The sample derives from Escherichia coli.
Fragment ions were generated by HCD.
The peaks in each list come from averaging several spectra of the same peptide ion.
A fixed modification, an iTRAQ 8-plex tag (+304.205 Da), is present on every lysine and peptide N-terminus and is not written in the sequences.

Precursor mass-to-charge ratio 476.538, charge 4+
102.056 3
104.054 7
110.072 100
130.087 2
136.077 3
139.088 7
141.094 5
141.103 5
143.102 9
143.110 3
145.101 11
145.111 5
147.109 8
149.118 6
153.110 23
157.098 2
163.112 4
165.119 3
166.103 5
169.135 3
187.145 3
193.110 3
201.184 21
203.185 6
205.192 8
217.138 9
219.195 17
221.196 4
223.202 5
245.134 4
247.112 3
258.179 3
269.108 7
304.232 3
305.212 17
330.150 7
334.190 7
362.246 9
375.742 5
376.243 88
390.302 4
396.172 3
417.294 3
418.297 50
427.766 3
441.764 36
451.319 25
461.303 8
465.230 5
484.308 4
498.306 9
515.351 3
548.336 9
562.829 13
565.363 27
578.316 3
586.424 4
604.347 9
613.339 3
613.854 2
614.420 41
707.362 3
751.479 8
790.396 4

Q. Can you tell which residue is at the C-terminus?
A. Lysine, K.

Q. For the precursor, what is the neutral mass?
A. Evaluating 4 × (m/z − 1.00728) gives 1902.123 Da.

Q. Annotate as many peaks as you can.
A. 102.056 [Imm-E], 104.054 [Imm-M], 110.072 [Imm-H], 217.138 [internal MI-CO], 245.134 [internal MI], 269.108 [internal HM], 305.212 [whole tag], 334.190 [internal PVH], 376.243 [b4 2+], 390.302 [a1], 418.297 [b1], 441.764 [b5 2+], 451.319 [y1], 465.230 [internal PVHM], 498.306 [b6 2+], 515.351 [b2], 548.336 [y2-NH3], 562.829 [b7 2+], 565.363 [y2], 578.316 [internal PVHMI], 586.424 [a3], 604.347 [b8-H2O 2+], 614.420 [b3], 707.362 [internal PVHMIE], 751.479 [b4]

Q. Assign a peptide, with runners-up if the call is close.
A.
1) IPVHMIETINK (0.99)

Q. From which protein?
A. RNA polymerase sigma factor RpoD (rpoD, P00579), residues 452 to 462.

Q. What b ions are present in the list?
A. b1, b2, b3, b4, b5, b6 and b7.